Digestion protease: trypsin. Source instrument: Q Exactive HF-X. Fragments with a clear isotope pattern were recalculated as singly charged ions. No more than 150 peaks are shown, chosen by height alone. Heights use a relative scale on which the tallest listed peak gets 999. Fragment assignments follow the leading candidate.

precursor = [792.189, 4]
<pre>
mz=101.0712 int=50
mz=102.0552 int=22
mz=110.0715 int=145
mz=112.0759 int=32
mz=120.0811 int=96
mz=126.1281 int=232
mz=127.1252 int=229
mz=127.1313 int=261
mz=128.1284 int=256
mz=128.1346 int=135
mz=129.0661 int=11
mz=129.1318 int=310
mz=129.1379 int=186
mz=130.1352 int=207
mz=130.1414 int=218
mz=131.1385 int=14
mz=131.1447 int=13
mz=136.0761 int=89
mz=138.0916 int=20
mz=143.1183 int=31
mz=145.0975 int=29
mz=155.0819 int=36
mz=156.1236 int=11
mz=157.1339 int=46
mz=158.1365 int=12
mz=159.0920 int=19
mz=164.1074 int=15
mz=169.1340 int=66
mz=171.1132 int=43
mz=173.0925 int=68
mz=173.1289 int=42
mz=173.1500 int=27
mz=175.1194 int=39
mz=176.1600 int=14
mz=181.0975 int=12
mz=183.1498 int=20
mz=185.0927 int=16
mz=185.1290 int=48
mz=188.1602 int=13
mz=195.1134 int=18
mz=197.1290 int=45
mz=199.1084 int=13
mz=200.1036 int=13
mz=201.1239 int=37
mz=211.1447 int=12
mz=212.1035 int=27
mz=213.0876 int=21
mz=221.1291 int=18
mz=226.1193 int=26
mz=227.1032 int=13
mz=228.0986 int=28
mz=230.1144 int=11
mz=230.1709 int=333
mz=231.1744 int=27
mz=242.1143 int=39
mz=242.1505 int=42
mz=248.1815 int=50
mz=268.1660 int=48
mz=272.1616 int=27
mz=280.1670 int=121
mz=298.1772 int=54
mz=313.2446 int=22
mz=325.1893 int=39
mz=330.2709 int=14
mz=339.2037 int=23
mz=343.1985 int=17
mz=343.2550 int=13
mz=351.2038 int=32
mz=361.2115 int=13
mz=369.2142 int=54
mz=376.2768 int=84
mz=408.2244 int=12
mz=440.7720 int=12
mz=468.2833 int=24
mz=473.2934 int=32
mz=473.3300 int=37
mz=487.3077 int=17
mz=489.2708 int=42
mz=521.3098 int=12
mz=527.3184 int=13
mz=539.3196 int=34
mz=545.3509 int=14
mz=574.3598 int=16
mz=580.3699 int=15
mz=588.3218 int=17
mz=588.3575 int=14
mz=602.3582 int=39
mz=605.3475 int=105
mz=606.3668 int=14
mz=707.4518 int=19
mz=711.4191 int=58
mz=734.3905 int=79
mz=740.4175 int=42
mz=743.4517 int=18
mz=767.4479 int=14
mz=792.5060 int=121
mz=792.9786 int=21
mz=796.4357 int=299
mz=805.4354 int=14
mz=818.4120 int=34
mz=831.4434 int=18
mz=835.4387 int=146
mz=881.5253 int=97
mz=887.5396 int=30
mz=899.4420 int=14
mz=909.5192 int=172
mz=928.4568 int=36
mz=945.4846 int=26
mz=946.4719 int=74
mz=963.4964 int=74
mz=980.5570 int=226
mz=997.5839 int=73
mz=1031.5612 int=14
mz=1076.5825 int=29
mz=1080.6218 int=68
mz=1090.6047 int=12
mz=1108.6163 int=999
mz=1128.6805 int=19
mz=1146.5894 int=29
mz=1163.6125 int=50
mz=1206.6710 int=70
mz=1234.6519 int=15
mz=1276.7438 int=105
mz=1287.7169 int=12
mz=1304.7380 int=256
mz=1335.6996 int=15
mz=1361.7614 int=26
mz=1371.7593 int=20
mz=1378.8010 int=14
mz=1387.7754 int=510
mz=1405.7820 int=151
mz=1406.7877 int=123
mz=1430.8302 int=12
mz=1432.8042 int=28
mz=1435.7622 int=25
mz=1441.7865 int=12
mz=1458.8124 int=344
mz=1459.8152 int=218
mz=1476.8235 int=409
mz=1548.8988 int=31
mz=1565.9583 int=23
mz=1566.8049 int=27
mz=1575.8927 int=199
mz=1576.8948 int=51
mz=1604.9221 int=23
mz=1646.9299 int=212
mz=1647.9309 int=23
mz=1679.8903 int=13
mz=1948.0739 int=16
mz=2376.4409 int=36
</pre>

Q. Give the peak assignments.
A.
y3 +K(tmt)DN	605.35
y4 +E	734.39
y5 +T	835.44
y6 +Q	963.50
y7 +L	1076.58
y8 +S	1163.61
y9 +A	1234.65
y10 +T	1335.70
b1 +(tmt)-M	361.21
b2 +Q	489.27
b3 +L	602.36
b5 +HG	796.44
b6 +I	909.52
b7 +A	980.56
b8 +Q	1108.62
b10 +PV	1304.74
b11 +T	1405.78
b12 +A	1476.82
b13 +V	1575.89
b14 +A	1646.93
y3-17	588.32
y5-17	818.41
y6-18	945.48
y6-17	946.47
y8-17	1146.59
b8-18	1090.60
b10-17	1287.72
b11-18	1387.78
b12-18	1458.81
a3	574.36
a6	881.53
a8	1080.62
a10	1276.74
internal GI-28	143.12
internal TA-28	145.10
internal TA-18	155.08
internal IA-28	157.13
internal PV-28	169.13
internal GI	171.11
internal TA	173.09
internal VT-28	173.13
internal IA	185.13
internal PV	197.13
internal AQ	200.10
internal VT	201.12
internal QT-18	212.10
internal QP	226.12
internal QT	230.11
internal QL	242.15
internal VTA	272.16
internal PVT-18	280.17
internal PVT	298.18
internal QPV	325.19
internal LQT	343.20
internal PVTA	369.21
internal PVTAV	468.28
internal K(tmt)D	473.29
internal EK(tmt)	487.31
internal PVTAVA	539.32
internal TEK(tmt)	588.36
Imm-Q	101.07
Imm-E	102.06
Imm-H	110.07
whole tag	230.17
reporter	126.13
reporter	127.13
reporter	127.13
reporter	128.13
reporter	128.13
reporter	129.13
reporter	129.14
reporter	130.14
reporter	130.14
reporter	131.14
reporter	131.14
internal IA-28 isotope	158.14
whole tag isotope	231.17
b11 isotope	1406.79
b12-18 isotope	1459.82
b13 isotope	1576.89
b14 isotope	1647.93

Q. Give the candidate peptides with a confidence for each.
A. (tmt)-MQLHGIAQPVTAVALATASLQTEK(tmt)DN
Conf.: 99%

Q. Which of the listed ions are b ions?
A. b1, b2, b3, b5, b6, b7, b8, b10, b11, b12, b13 and b14.

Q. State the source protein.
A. GA-binding protein alpha chain (GABPA, Q06546), residues 429 to 454.